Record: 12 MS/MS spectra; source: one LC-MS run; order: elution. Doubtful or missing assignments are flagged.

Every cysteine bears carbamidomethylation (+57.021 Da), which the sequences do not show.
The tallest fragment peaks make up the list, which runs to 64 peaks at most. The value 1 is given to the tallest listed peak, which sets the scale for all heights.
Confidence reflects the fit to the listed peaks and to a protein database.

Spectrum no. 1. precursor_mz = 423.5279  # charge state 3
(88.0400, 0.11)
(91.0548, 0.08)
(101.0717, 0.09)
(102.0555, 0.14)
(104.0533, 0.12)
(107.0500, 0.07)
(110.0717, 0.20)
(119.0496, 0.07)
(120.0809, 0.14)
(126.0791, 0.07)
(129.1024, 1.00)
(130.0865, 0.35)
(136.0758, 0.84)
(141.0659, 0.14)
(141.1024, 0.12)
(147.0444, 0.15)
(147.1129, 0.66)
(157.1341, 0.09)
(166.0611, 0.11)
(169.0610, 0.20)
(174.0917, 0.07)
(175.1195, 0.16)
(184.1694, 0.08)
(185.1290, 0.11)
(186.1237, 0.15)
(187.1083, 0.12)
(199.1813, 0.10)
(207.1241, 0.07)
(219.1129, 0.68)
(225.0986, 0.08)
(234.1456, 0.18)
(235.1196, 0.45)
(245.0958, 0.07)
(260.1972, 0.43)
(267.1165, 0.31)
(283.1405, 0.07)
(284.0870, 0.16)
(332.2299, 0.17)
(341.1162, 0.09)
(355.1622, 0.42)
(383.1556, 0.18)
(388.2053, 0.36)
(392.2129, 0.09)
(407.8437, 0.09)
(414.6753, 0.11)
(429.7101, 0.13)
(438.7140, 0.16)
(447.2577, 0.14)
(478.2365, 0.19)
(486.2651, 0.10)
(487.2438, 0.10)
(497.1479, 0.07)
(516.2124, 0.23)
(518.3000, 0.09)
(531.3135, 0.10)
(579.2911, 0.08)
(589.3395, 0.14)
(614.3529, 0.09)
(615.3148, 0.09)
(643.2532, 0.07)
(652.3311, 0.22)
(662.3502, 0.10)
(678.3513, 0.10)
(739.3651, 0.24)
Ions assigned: y1 (147.1129), y2 (234.1456), y4 (392.2129), y6 (652.3311), y7 (739.3651), y8^2+ (438.7140), y9^2+ (487.2438), y1-H2O (129.1024), y1-NH3 (130.0865), y8-H2O^2+ (429.7101), y9-H2O^2+ (478.2365), a2 (267.1165), immonium M (104.0533), immonium H (110.0717), immonium Y (136.0758)
ID: YMPHSPYSASK via the M+1 peak
Est. probability: 0.90
PTMs: none
Matched intensity: 40%
Observed mass: 1267.562 Da (M+1 peak)

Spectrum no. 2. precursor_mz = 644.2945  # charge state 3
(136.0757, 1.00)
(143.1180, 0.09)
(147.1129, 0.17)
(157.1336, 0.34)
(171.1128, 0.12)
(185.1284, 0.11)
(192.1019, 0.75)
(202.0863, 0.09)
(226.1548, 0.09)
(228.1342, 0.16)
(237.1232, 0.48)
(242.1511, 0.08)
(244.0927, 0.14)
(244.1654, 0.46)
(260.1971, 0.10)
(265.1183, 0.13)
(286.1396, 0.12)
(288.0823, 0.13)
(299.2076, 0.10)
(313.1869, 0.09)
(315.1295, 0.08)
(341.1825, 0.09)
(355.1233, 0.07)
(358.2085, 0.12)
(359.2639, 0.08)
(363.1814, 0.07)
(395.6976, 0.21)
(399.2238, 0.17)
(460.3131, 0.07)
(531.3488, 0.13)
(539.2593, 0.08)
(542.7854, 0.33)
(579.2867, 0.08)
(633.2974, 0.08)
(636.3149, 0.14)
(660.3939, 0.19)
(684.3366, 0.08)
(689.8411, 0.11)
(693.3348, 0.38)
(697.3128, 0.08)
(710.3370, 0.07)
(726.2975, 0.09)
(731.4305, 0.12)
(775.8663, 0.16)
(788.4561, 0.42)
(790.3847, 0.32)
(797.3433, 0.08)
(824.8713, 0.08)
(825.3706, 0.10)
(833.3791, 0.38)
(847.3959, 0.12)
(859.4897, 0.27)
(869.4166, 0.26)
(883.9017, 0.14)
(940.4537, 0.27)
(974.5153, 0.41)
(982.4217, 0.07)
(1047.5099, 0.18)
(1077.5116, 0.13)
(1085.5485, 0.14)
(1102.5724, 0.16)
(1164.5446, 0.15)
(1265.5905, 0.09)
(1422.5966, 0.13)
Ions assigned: y1 (147.1129), y2 (244.1654), y3 (358.2085), y5 (684.3366), y7 (869.4166), y8 (940.4537), y9 (1077.5116), y9^2+ (539.2593), y10 (1164.5446), y11 (1265.5905), y11^2+ (633.2974), y12^2+ (689.8411), y14^2+ (775.8663), y15^2+ (833.3791), y16^2+ (883.9017), b2 (265.1183), y2-H2O (226.1548), y3-NH3 (341.1825), y15-NH3^2+ (824.8713), a2 (237.1232), int GDL (286.1396), int N[Deamidated]GD (288.0823), immonium Y (136.0757), y15-NH3^2+ 13C (825.3706)
ID: YTN[Deamidated]GDLTSHAGQYYNPK via the M+1 peak
Est. probability: 0.90
PTMs: deamidation on N3
Matched intensity: 42%
Observed mass: 1929.862 Da (M+1 peak)

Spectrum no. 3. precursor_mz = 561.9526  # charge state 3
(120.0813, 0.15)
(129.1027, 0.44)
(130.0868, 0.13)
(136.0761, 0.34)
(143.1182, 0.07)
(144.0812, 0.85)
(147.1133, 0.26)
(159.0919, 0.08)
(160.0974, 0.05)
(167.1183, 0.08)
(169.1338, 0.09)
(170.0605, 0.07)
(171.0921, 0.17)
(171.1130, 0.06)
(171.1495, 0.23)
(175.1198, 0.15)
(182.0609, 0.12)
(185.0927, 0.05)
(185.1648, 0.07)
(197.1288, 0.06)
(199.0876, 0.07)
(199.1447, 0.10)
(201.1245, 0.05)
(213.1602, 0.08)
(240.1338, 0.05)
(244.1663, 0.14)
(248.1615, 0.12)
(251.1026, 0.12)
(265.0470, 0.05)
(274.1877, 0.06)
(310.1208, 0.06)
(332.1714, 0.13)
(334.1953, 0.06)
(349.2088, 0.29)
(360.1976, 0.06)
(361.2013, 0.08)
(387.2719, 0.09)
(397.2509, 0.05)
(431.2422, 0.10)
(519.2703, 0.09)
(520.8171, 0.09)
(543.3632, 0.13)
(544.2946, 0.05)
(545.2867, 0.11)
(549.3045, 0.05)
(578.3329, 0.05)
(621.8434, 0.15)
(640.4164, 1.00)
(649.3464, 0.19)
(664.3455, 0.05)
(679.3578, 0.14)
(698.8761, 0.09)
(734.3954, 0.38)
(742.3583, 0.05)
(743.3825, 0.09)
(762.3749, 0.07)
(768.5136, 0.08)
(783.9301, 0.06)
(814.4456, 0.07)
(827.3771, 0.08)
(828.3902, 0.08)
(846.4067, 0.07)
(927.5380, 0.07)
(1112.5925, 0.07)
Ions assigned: y1 (147.1133), y2 (244.1663), y5 (549.3045), b7 (742.3583), y1-H2O (129.1027), y1-NH3 (130.0868), immonium Y (136.0761)
ID: KNPM[Oxidation]TPGIDYAAYPK via the M+2 peak
Est. probability: 0.55
Could also be: KNPMTP[Oxidation]GIDYAAYPK via the M+2 peak, 0.10
Too few site-determining ions to place the modification firmly.
Observed mass: 1682.836 Da (M+2 peak)

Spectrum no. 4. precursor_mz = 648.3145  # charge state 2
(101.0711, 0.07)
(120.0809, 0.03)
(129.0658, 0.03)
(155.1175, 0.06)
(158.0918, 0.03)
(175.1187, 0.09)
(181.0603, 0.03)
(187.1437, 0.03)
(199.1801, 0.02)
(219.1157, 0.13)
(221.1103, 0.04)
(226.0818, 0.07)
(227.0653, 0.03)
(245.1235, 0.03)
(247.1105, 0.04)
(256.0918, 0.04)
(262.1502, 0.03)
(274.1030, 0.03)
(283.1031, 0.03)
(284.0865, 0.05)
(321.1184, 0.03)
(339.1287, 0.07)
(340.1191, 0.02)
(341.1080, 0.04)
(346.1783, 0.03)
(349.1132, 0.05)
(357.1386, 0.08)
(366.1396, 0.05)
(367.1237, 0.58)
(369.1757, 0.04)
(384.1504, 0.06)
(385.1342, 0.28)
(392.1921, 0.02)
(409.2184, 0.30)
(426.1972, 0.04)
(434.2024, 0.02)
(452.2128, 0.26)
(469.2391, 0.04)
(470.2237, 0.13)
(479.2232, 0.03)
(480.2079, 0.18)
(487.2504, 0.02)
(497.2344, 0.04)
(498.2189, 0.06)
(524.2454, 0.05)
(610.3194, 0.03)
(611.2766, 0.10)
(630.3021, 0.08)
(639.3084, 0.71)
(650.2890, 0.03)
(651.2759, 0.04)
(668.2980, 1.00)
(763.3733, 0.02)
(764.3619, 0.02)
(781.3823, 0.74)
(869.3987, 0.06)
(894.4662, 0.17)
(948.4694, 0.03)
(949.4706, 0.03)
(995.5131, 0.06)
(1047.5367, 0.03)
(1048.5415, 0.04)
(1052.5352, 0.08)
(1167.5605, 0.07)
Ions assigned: y1 (175.1187), y2 (262.1502), y3 (409.2184), y4 (524.2454), y5 (611.2766), y6 (668.2980), y7 (781.3823), y8 (894.4662), y9 (995.5131), y10 (1052.5352), y11 (1167.5605), y1-NH3 (158.0918), y2-NH3 (245.1235), y3-NH3 (392.1921), y6-H2O (650.2890), y6-NH3 (651.2759), y7-H2O (763.3733), y7-NH3 (764.3619), b2-H2O (226.0818), b2-NH3 (227.0653), b3-H2O (283.1031), b3-NH3 (284.0865), b4-H2O (384.1504), b4-NH3 (385.1342), b5-H2O (497.2344), b5-NH3 (498.2189), b6-H2O (610.3194), b9-H2O (869.3987), a1 (101.0711), precursor-H2O^2+ (639.3084), int N[Deamidated]GT-H2O (256.0918), int N[Deamidated]GT (274.1030), immonium F (120.0809)
ID: QN[Deamidated]GTIIGSDFSR
Est. probability: 0.99
PTMs: deamidation on N2
Matched intensity: 66%
Observed mass: 1294.614 Da

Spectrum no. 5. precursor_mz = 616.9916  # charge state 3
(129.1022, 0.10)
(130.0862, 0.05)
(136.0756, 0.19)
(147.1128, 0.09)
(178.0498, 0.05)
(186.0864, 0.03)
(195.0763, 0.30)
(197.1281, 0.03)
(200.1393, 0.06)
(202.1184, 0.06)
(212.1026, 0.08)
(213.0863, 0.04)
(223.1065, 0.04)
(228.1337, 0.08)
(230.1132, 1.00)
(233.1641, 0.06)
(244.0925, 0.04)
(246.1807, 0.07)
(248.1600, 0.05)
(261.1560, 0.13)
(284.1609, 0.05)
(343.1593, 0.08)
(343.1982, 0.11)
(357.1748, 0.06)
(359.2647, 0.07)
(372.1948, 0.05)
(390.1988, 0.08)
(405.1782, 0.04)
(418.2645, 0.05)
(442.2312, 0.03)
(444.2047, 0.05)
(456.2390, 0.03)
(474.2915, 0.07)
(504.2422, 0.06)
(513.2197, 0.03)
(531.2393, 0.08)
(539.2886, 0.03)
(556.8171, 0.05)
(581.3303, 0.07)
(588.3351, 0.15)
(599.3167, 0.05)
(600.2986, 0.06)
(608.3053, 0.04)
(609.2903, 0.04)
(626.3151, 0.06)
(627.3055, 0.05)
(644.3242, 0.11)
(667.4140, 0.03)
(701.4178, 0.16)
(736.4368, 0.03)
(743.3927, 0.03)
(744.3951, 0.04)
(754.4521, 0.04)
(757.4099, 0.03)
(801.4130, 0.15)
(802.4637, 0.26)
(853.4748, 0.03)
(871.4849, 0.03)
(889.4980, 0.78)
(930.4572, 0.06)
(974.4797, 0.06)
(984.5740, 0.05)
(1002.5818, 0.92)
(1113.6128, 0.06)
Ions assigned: y1 (147.1128), y2 (248.1600), y4 (418.2645), y5 (581.3303), y6 (744.3951), y7 (801.4130), y8 (930.4572), b2 (228.1337), b6 (667.4140), b7 (754.4521), y1-H2O (129.1022), y1-NH3 (130.0862), b7-H2O (736.4368), a2 (200.1393), immonium Y (136.0756)
ID: NLKPTISYEGYYGITK via the M+2 peak
Est. probability: 0.90
PTMs: none
Matched intensity: 16%
Observed mass: 1847.953 Da (M+2 peak)

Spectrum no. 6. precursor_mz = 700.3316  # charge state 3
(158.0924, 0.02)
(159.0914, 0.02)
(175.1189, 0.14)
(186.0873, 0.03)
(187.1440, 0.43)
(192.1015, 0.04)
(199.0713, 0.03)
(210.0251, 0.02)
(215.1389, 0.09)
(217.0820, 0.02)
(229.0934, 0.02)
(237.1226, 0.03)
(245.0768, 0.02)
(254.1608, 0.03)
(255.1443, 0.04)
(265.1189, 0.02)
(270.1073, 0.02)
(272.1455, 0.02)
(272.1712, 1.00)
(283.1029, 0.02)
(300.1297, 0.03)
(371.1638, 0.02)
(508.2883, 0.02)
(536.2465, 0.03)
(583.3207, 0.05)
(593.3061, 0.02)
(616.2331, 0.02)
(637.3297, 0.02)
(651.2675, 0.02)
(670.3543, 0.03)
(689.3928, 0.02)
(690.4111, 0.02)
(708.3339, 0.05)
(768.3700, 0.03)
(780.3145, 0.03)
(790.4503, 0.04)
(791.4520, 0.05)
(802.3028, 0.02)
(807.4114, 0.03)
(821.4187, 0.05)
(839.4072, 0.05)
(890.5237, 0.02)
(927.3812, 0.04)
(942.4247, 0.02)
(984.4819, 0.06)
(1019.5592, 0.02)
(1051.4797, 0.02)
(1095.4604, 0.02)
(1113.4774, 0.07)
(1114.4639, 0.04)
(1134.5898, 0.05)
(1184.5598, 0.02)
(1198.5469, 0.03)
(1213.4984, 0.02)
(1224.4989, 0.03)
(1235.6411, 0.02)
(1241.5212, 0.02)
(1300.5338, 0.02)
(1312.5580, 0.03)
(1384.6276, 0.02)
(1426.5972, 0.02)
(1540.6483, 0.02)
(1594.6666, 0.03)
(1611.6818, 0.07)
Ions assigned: y1 (175.1189), y2 (272.1712), y5 (583.3207), y6 (670.3543), y7 (807.4114), y9 (1051.4797), y10 (1198.5469), y11 (1384.6276), b2 (215.1389), y1-NH3 (158.0924), y2-H2O (254.1608), y2-NH3 (255.1443), a2 (187.1440), int AN (186.0873), int ED-CO (217.0820), int NN (229.0934), int ED (245.0768), int ANN (300.1297), immonium W (159.0914)
ID: TIANNAQWFEDHSPVDPR via the M+2 peak
Est. probability: 0.75
Could also be: TIANN[Deamidated]AQWFEDHSPVDPR via the M+1 peak, 0.10; TIAN[Deamidated]NAQWFEDHSPVDPR via the M+1 peak, 0.10
The 1 Da shift has two readings: isotope or deamidation.
Observed mass: 2097.973 Da (M+2 peak)

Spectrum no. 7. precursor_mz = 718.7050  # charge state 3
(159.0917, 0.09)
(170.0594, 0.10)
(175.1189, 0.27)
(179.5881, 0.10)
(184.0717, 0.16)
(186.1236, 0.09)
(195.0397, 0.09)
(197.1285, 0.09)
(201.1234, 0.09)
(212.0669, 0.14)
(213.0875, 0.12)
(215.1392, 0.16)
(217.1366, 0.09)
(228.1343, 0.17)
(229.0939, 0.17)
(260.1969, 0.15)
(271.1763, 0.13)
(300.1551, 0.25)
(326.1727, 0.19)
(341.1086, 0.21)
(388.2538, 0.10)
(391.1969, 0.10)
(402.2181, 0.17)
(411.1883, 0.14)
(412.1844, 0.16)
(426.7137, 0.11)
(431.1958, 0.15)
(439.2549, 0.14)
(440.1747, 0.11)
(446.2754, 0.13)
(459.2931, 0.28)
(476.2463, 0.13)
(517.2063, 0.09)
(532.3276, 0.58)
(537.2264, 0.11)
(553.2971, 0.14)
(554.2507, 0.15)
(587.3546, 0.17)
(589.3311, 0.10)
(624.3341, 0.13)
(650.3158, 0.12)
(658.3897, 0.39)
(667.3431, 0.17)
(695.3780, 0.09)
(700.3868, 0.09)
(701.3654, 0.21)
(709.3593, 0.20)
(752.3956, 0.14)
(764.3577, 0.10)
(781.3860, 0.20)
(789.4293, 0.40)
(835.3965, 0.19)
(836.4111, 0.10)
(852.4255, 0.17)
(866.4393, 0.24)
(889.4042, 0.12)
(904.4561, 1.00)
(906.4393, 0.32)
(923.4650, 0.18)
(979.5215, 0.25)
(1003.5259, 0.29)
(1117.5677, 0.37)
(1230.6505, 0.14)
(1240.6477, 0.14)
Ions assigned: y2 (260.1969), y3 (388.2538), y4 (459.2931), y5 (587.3546), y6 (658.3897), y7 (789.4293), y8 (904.4561), y9 (1003.5259), y10 (1117.5677), y11 (1230.6505), b2 (229.0939), b6 (667.3431), b7 (781.3860), b8 (852.4255), b9 (923.4650), b2-NH3 (212.0669), b5-NH3 (537.2264), b6-NH3 (650.3158), b7-NH3 (764.3577), b8-NH3 (835.3965), b9-NH3 (906.4393), int PD (213.0875), int LN (228.1343), int PDL (326.1727), int PDLL (439.2549), int PDLLN (553.2971), int PDLLNA (624.3341)
ID: NNPDLLNAALNVDMAQAQLK via the M+1 peak
Est. probability: 0.99
PTMs: none
Matched intensity: 52%
Observed mass: 2153.093 Da (M+1 peak)

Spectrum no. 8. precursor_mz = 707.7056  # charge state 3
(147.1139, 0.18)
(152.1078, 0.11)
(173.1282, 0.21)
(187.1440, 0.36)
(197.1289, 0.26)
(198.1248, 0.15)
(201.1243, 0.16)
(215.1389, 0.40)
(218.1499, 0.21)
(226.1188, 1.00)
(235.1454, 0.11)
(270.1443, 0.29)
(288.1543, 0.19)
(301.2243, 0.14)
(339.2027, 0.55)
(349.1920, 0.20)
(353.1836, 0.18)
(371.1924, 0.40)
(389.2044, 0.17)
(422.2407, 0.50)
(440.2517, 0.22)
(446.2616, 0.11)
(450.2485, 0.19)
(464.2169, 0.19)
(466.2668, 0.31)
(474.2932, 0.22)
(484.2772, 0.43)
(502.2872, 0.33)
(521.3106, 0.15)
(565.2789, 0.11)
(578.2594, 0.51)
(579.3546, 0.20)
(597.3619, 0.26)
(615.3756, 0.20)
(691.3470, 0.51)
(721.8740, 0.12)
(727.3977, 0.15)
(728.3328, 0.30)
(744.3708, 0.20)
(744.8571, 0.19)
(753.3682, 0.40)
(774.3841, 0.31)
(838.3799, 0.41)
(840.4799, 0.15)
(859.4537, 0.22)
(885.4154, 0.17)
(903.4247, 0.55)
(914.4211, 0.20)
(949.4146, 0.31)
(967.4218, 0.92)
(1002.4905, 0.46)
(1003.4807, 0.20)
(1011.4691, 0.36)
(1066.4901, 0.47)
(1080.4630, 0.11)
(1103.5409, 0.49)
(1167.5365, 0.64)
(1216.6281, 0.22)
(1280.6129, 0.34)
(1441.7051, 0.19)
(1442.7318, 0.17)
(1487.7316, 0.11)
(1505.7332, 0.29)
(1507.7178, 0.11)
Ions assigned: y1 (147.1139), y2 (218.1499), y3 (349.1920), y4 (464.2169), y5 (578.2594), y6 (691.3470), y7 (838.3799), y8 (967.4218), y9 (1066.4901), y10 (1167.5365), y11 (1280.6129), y13 (1505.7332), y13^2+ (753.3682), b2 (215.1389), b4 (389.2044), b5 (502.2872), b6 (615.3756), b8 (840.4799), y2-NH3 (201.1243), y7-CH4SO (774.3841), y8-CH4SO (903.4247), y8-H2O (949.4146), y9-CH4SO (1002.4905), y10-CH4SO (1103.5409), y11-CH4SO (1216.6281), y13-H2O (1487.7316), y13-H2O^2+ (744.3708), y13-NH3^2+ (744.8571), b2-H2O (197.1289), b4-H2O (371.1924), b5-H2O (484.2772), b6-H2O (597.3619), a2 (187.1440), a5 (474.2932), int PQ-CO (198.1248), int PQ (226.1188), int SSI-H2O (270.1443), int SSI (288.1543), int IPQ (339.2027), int PQLT (440.2517)
ID: LTSSIIPQLTVEM[Oxidation]INDMAK via the M+1 peak
Est. probability: 0.99
PTMs: oxidation on M13
Matched intensity: 75%
Observed mass: 2120.095 Da (M+1 peak)

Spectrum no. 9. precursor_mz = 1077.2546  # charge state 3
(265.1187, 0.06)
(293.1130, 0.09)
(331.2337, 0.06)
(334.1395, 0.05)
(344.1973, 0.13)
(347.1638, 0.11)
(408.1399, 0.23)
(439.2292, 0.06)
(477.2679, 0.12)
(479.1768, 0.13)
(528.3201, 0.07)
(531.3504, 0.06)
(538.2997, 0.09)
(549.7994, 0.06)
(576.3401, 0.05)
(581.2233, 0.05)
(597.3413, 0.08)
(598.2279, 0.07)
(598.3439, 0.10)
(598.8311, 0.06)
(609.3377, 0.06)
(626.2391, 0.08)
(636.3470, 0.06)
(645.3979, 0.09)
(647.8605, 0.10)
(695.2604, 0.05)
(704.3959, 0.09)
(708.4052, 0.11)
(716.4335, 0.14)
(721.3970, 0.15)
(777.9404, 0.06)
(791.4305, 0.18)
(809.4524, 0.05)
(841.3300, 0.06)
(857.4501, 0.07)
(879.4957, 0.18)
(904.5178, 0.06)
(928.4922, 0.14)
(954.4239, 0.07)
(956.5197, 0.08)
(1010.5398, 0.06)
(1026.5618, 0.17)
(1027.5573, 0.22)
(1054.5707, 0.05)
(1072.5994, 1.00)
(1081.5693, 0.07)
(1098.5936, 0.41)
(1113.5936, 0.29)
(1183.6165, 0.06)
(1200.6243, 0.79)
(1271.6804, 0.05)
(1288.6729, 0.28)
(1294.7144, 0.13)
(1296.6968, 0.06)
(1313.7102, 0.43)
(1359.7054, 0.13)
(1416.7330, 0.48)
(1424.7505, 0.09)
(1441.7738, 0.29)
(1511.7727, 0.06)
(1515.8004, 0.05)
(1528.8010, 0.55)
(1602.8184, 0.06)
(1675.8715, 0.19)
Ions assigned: y5 (477.2679), y6 (576.3401), y8 (704.3959), y9 (791.4305), y10 (904.5178), y12 (1072.5994), y14 (1288.6729), y15 (1359.7054), y16 (1416.7330), y17 (1515.8004), y18 (1602.8184), b6 (609.3377), b7 (708.4052), b8 (809.4524), b9 (956.5197), b10 (1027.5573), b11 (1098.5936), b13 (1294.7144), b14 (1441.7738), b10-NH3 (1010.5398), b11-NH3 (1081.5693), b14-NH3 (1424.7505), int PVF (344.1973), int PVNQ (439.2292), int PVFIA (528.3201), int PVNQV (538.2997)
ID: VAPVNQVTFAAPVFIASVGASEPALSGAVSATAK via the M+2 peak
Est. probability: 0.99
PTMs: none
Matched intensity: 46%
Observed mass: 3228.742 Da (M+2 peak)

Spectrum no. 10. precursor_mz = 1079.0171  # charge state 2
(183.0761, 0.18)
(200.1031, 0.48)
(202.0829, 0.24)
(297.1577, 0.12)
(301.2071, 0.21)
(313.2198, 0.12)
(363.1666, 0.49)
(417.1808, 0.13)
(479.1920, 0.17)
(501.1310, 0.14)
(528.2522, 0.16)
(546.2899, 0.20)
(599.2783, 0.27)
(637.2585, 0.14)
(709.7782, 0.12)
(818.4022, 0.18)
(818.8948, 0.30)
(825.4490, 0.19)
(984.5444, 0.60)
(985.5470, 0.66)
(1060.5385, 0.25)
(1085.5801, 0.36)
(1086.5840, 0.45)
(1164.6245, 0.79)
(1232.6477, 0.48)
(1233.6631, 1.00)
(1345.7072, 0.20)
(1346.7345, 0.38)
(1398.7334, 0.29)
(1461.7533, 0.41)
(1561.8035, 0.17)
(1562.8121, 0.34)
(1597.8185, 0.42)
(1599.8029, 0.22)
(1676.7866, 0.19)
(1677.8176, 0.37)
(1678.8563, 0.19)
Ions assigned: y4 (546.2899), y8 (984.5444), y9 (1085.5801), y10 (1232.6477), y13 (1561.8035), b2 (202.0829), b4 (479.1920), y8 13C (985.5470), y9 13C (1086.5840), y13 13C (1562.8121)
ID: NSNYDTDIFTPIIDEIER via the M+2 peak
Est. probability: 0.90
PTMs: none
Matched intensity: 32%
Observed mass: 2156.020 Da (M+2 peak)

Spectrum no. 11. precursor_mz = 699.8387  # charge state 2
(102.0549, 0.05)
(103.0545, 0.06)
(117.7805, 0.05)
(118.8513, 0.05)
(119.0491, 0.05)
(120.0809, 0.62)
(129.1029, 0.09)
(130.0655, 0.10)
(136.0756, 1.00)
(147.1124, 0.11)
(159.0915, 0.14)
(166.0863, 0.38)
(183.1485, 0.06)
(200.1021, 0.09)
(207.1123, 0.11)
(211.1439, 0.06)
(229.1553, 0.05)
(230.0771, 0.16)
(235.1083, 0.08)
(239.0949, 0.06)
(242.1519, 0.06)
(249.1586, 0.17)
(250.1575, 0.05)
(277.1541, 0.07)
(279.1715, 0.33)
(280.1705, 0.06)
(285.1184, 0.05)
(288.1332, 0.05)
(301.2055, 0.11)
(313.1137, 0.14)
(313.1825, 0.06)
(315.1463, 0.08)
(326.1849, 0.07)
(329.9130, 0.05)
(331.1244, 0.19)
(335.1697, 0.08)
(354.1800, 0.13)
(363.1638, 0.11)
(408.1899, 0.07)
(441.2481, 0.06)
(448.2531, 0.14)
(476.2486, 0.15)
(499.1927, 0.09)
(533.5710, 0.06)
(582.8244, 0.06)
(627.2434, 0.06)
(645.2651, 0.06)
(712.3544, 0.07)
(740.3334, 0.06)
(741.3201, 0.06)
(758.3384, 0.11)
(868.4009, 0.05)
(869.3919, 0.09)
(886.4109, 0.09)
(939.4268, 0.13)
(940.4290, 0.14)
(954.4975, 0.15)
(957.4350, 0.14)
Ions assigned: y1 (166.0863), y2 (279.1715), b2 (230.0771), b3 (331.1244), b5 (645.2651), b6 (758.3384), b8 (886.4109), b9 (957.4350), b3-H2O (313.1137), b4-H2O (499.1927), b5-H2O (627.2434), b6-H2O (740.3334), b6-NH3 (741.3201), b8-H2O (868.4009), b8-NH3 (869.3919), b9-H2O (939.4268), b9-NH3 (940.4290), int GAA (200.1021), int AY-CO (207.1123), int AY (235.1083), int QI (242.1519), int YL-CO (249.1586), int YL (277.1541), int TW (288.1332), int WQ (315.1463), int GAAY (363.1638), immonium F (120.0809), immonium Y (136.0756), immonium W (159.0915)
ID: N[Deamidated]NTWQIGAAYLF
Est. probability: 0.55
Could also be: NN[Deamidated]TWQIGAAYLF, 0.45
Too few site-determining ions to place the modification firmly.
Observed mass: 1397.663 Da

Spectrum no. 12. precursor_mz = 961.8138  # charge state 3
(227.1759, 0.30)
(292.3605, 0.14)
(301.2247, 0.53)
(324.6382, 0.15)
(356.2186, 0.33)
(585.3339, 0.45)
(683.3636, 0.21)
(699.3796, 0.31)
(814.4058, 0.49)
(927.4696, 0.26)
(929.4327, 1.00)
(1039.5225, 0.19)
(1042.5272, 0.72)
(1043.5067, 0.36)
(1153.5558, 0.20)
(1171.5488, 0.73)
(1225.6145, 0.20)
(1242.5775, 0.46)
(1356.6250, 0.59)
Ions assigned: y5 (585.3339), y6 (699.3796), y7 (814.4058), y8 (929.4327), y9 (1042.5272), y10 (1171.5488), y11 (1242.5775), y12 (1356.6250), b2 (227.1759), b3 (356.2186), b8 (927.4696), y10-H2O (1153.5558), int PLTELE (683.3636)
ID: LLEMPLTELEENINAELDDNPALER via the M+2 peak
Est. probability: 0.90
PTMs: none
Matched intensity: 79%
Observed mass: 2882.420 Da (M+2 peak)

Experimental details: Sampled organism(s): Segatella baroniae B14. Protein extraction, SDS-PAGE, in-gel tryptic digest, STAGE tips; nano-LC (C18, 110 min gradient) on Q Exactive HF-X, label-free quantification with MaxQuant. Sample details: strain: B14; material: cells; medium: M2-B. The peptides come from proteins digested with trypsin. Fragmented using HCD.